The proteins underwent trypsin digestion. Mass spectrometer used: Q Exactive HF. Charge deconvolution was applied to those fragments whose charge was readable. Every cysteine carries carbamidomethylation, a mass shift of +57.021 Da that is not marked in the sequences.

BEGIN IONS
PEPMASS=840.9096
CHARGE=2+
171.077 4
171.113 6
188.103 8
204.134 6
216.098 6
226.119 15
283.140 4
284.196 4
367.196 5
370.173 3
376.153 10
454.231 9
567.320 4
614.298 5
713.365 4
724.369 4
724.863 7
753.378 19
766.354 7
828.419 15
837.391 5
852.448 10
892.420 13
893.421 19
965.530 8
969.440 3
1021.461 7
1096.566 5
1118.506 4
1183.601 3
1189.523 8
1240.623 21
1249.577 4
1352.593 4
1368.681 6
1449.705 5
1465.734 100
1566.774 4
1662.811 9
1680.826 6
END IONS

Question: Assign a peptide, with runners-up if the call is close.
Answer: NTPQGSMLVGEISYGK
Conf.: fairly high

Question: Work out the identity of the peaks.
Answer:
ion	m/z
y2	204.134
y3	367.196
y4	454.231
y7	753.378
y8	852.448
y9	965.530
y10	1096.566
y11	1183.601
y12	1240.623
y13	1368.681
y14	1465.734
y15	1566.774
b2	216.098
y14-H2O^2+	724.369
y14-NH3^2+	724.863
a2	188.103
p	1680.826
internal PQ	226.119
internal PQG	283.140
internal PQGS	370.173
internal PQGSML	614.298

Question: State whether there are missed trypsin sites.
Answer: Count: 0.

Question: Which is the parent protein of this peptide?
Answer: Tripeptidyl-peptidase 2 (TPP2, F4JVN6), residues 1080 to 1095; it is shared, with other genes numbering 2.